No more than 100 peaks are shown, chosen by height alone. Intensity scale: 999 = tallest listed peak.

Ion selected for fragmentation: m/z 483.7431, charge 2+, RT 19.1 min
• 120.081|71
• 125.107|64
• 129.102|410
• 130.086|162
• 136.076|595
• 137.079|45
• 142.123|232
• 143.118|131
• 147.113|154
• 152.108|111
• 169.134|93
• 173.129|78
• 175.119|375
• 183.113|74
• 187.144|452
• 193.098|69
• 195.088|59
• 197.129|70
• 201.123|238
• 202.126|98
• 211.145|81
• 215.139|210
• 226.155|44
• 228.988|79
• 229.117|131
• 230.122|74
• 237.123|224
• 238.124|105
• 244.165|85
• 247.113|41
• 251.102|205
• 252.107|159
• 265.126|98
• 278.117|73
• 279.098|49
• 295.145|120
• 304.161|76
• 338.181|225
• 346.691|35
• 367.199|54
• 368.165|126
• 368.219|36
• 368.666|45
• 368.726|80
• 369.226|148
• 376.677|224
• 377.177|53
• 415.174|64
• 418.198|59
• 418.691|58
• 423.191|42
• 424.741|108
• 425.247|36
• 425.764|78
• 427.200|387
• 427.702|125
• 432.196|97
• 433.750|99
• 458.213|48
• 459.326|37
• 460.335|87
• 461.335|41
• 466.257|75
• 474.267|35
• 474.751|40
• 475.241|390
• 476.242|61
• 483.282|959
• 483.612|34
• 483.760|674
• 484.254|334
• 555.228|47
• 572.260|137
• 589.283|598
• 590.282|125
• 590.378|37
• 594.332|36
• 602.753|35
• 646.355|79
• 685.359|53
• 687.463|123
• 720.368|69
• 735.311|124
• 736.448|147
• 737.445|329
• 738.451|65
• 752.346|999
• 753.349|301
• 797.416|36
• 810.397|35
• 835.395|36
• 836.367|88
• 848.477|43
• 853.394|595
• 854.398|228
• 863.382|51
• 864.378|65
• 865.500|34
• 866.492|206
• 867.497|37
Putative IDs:
#1 LTYNHYR (prob. 0.99)
Calculated mass: 965.4719 Da
Order taken from the database: none
Marked peaks:
m/z 136.076: imm(Y)
m/z 137.079: imm(Y) 13C
m/z 175.119: y1
m/z 187.144: a2
m/z 197.129: b2-H2O
m/z 215.139: b2
m/z 252.107: int NH
m/z 295.145: y4++
m/z 338.181: y2
m/z 368.165: y5-NH3++
m/z 368.666: y5-NH3++ 13C
m/z 376.677: y5++
m/z 377.177: y5++ 13C
m/z 415.174: int YNH
m/z 418.198: y6-H2O++
m/z 418.691: y6-NH3++
m/z 427.200: y6++
m/z 427.702: y6++ 13C
m/z 458.213: y3-NH3
m/z 475.241: y3
m/z 476.242: y3 13C
m/z 572.260: y4-NH3
m/z 589.283: y4
m/z 590.282: y4 13C
m/z 752.346: y5
m/z 753.349: y5 13C
m/z 836.367: y6-NH3
m/z 853.394: y6
m/z 854.398: y6 13C

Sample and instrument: The sample: organism: Metallosphaera javensis and Candidatus Micrarchaeota ARM-1; material: whole cells; treatment: co-culture with symbiont ARM-1. Digest: trypsin. Setup: Orbitrap Exploris 480, HCD.